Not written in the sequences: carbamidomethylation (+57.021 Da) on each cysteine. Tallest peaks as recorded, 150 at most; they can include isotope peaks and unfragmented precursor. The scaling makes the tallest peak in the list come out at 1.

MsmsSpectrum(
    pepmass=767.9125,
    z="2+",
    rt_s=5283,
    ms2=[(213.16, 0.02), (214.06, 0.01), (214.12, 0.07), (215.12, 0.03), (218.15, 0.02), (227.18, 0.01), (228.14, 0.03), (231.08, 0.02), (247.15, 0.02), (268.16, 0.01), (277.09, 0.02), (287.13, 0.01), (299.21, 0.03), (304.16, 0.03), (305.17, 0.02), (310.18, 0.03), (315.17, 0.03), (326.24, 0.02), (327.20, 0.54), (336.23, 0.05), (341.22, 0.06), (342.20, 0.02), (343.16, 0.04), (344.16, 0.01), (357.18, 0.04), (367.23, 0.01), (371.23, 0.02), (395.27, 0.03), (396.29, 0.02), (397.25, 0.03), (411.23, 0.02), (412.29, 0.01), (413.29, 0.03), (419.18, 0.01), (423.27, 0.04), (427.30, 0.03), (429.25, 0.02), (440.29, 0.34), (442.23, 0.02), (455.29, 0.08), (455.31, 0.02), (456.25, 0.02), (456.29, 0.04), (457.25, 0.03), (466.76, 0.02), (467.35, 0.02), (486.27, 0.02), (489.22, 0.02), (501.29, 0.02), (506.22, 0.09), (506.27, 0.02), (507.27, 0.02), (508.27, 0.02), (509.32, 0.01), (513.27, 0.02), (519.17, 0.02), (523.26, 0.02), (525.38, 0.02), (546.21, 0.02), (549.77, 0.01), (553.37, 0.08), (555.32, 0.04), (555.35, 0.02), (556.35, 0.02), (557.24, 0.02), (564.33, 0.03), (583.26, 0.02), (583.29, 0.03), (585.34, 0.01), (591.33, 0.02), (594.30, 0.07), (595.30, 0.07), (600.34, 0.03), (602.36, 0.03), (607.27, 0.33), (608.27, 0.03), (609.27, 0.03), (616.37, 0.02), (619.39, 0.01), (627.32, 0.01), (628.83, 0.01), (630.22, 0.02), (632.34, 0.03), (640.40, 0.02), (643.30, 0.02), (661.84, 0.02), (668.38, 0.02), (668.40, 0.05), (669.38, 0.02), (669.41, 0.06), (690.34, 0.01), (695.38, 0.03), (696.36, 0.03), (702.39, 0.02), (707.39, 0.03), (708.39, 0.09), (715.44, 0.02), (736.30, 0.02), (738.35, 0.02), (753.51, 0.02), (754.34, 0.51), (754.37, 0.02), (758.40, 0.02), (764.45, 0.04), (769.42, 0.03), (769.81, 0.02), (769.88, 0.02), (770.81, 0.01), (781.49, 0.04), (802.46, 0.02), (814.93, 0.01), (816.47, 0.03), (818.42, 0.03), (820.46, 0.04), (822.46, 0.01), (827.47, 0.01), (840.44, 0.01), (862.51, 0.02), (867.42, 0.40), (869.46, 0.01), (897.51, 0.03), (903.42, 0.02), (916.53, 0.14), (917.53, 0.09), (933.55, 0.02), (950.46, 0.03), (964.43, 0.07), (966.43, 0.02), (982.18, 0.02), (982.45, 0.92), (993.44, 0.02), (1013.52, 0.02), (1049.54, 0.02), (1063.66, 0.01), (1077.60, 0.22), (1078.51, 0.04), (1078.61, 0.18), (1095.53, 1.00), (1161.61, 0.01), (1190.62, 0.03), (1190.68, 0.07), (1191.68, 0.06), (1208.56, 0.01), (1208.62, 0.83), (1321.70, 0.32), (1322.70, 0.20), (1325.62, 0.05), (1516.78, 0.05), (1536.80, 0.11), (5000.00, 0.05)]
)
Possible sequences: {"NVILIDLFTSDER": "firm, 99%"}
Chemical formula: C68H111N17O23; Bonds covered: 10 of 12; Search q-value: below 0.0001; Measured neutral mass: 1533.810 Da
Marked peaks: 1095.53 [y_9]; 982.45 [y_8]; 1208.62 [y_10]; 327.20 [b_3]; 754.34 [y_6]; 867.42 [y_7]; 440.29 [b_4]; 607.27 [y_5]; 1321.70 [y_11]; 1322.70 [y_11 iso1]; 506.22 [y_4]; 553.37 [b_5]; 455.29 [internal ILID]; 964.43 [y_8-H2O]; 214.12 [b_2]; 668.40 [b_6]; 456.29 [internal ILID iso1]; 1078.51 [y_9-NH3]; 764.45 [b_7-NH3]; 781.49 [b_7]; 423.27 [b_4-NH3]; 299.21 [a_3]; 608.27 [y_5 iso1]; 310.18 [b_3-NH3]; 1190.62 [y_10-H2O]; 304.16 [y_2]; 326.24 [internal VIL]; 342.20 [internal LID]; 525.38 [a_5]; 213.16 [internal VI]; 227.18 [internal IL]; 287.13 [y_2-NH3]; 419.18 [y_3]; 412.29 [a_4]

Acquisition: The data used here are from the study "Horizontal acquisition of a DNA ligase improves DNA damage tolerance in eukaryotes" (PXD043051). Species of origin: Adineta vaga. The sample: material: whole animal soluble protein extract. Peptides were produced with trypsin as the protease. Data were collected on timsTOF Pro.